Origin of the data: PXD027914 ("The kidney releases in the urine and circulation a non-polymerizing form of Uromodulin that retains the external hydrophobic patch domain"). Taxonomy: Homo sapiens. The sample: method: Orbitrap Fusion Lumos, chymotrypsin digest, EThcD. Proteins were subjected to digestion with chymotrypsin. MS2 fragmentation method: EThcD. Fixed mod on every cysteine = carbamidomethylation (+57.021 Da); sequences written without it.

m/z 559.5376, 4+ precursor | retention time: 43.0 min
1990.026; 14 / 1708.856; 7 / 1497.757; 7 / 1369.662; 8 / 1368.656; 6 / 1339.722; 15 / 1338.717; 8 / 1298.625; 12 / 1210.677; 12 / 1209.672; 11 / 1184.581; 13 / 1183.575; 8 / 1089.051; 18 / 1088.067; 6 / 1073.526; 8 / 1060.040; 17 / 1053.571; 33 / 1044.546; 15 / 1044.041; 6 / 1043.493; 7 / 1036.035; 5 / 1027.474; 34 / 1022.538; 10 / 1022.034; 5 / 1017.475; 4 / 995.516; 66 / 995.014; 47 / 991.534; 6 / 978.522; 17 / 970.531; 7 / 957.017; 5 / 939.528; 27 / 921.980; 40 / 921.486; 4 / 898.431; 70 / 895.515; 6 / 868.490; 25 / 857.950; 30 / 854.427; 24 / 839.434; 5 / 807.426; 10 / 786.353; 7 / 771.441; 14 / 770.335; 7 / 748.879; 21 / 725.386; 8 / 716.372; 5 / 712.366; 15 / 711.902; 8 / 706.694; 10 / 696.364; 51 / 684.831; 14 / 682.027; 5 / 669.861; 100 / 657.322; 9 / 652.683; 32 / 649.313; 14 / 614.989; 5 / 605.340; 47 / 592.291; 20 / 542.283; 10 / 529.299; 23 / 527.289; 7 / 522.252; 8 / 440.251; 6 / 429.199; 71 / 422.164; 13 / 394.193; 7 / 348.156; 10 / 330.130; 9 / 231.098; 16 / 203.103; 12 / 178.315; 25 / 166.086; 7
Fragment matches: 669.861: c(12)(2+), 898.431: z(7), 995.516: z(17)(2+)+i, 696.364: c(18)(3+), 995.014: z(17)(2+), 605.340: c(11)(2+), 921.980: c(16)(2+), 1027.474: z(8), 1053.571: c(10), 652.683: c(17)(3+), 857.950: c(15)(2+), 939.528: c(9), 868.490: c(8), 854.427: z(14)(2+), 529.299: c(5), 748.879: z(12)(2+), 592.291: z(9)(2+), 978.522: c(17)(2+), 231.098: b(2), 1044.546: c(18)(2+)+i, 1990.026: z(17)+H, 649.313: z(10)(2+), 684.831: z(11)(2+), 1184.581: z(9)+H, 1298.625: z(10)+H, 1210.677: c(11)+i, 203.103: a(2), 1209.672: c(11), 706.694: z(18)(3+), 807.426: c(14)(2+), 657.322: y(10)(2+), 1183.575: z(9), 1369.662: z(11)+H, 522.252: z(4), 1338.717: c(12), 1043.493: y(8), 1708.856: z(14)+H, 166.086: y(1), 1497.757: z(12)+H, 394.193: z(3), 527.289: c(10)(2+), 770.335: z(6), 786.353: y(6), 1044.041: c(18)(2+), 1368.656: z(11), 614.989: c(16)(3+)
Candidate peptides: {"TEAPLNPKANREKM(+15.99)TQIMF": "99%"}
Modified residues: oxidation on M14
Precursor error: +1.1 ppm
Bonds covered: 15 of 18